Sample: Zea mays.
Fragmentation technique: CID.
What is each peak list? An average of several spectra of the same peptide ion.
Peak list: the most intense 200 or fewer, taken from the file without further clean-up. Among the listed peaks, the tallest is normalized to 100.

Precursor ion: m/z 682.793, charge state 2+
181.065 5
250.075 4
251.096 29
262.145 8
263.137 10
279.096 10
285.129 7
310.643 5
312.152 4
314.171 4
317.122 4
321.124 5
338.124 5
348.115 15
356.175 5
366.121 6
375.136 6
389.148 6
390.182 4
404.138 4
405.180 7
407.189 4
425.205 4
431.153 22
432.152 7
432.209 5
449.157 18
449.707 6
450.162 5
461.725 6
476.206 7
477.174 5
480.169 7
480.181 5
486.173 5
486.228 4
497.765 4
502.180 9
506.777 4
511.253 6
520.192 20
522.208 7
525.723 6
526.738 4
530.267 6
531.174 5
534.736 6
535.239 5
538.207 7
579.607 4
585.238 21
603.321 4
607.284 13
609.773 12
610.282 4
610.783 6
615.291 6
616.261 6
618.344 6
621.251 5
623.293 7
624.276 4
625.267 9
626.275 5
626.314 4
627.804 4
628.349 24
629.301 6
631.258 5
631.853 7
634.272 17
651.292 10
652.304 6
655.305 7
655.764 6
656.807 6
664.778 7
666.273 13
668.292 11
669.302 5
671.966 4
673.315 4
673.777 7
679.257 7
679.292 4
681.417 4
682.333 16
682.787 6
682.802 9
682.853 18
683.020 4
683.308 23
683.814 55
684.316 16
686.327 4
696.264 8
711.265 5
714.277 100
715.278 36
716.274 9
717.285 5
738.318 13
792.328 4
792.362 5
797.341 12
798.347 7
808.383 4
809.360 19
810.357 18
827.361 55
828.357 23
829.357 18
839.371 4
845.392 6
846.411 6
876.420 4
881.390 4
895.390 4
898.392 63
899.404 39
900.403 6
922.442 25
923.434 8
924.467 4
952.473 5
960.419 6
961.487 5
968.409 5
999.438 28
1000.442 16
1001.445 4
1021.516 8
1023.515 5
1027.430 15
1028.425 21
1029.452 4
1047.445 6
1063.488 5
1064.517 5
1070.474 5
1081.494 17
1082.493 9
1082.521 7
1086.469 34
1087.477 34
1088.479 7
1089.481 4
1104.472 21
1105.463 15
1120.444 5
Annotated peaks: 262.145 y2 +SR | 425.205 y3 +Y | 585.238 y4 +C[+57.0215] | 714.277 y5 +E | 827.361 y6 +I | 898.392 y7 +A | 449.707 y7^2 | 999.438 y8 +T | 1086.469 y9 +S | 625.267 y10^2 +Y | 279.096 b2 +DY | 366.121 b3 +S | 538.207 b5 +TA | 651.292 b6 +I | 407.189 y3-H2O | 696.264 y5-H2O | 809.360 y6-H2O | 405.180 y6-H2O^2 | 534.736 y9-H2O^2 | 616.261 y10-H2O^2 | 348.115 b3-H2O | 449.157 b4-H2O | 520.192 b5-H2O | 251.096 a2 | 338.124 a3 | 623.293 a6 | 673.777 prec-H2O^2 | 682.787 prec^2 | 314.171 internal AIE | 450.162 b4-H2O iso1 | 535.239 y9-H2O^2 iso1 | 652.304 b6 iso1 | 715.278 y5 iso1 | 716.274 y5 iso2 | 717.285 y5 iso3 | 810.357 y6-H2O iso1 | 828.357 y6 iso1 | 829.357 y6 iso2 | 899.404 y7 iso1 | 900.403 y7 iso2 | 1000.442 y8 iso1 | 1001.445 y8 iso2 | 1087.477 y9 iso1 | 1088.479 y9 iso2 | 1089.481 y9 iso3
ID: DYSTAIEC[+57.0215]YSR
Est. probability: 0.99
Mods: carbamidomethylation on C8; Molecular formula: C57H85N15O22S; Theoretical neutral mass: 1363.5714 Da